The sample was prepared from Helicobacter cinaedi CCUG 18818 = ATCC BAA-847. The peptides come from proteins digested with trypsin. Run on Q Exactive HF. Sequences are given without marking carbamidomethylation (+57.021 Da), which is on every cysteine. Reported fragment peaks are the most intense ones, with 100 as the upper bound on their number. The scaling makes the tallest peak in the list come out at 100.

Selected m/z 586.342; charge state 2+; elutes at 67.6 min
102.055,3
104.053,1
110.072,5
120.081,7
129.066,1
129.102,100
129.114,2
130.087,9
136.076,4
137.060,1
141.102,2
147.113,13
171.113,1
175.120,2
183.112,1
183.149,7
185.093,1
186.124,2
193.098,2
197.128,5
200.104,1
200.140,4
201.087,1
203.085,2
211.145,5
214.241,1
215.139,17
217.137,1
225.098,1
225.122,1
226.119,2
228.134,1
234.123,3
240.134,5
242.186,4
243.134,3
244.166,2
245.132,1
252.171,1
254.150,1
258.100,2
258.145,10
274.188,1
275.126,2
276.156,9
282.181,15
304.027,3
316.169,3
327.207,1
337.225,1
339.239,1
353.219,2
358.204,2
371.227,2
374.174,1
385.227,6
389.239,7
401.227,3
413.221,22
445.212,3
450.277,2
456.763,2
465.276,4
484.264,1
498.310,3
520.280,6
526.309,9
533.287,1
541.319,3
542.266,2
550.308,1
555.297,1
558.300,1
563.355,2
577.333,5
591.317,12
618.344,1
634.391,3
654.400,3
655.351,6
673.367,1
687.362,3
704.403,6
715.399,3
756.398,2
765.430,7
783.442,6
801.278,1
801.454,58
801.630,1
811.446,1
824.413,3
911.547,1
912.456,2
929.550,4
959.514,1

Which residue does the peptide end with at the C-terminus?
The residue is lysine (K).

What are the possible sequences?
ELKPIAMIEK [99%]

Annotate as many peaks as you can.
102.055,a1
104.053,immonium M
129.102,y1-H2O
130.087,y1-NH3
147.113,y1
183.149,int. PI-CO
203.085,int. AM
211.145,int. PI
215.139,a2
217.137,int. MI-CO
225.122,b2-H2O
242.186,int. LK
243.134,b2
245.132,int. MI
258.145,y2-H2O
276.156,y2
282.181,b5-H2O^2
316.169,int. IAM
339.239,int. LKP
353.219,b3-H2O
371.227,b3
374.174,int. MIE
389.239,y3
401.227,y7^2
413.221,int. PIAM
445.212,int. AMIE
456.763,y8-NH3^2
465.276,y8^2
520.280,y4
526.309,int. PIAMI
563.355,b5-H2O
577.333,precursor-H2O^2
591.317,y5
634.391,b6-H2O
655.351,int. PIAMIE
704.403,y6
765.430,b7-H2O
783.442,b7
801.454,y7
911.547,y8-H2O
929.550,y8

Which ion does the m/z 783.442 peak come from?
You are looking at b7 at m/z 783.442, which corresponds to the first 7 residues (ELKPIAM), charge 1+.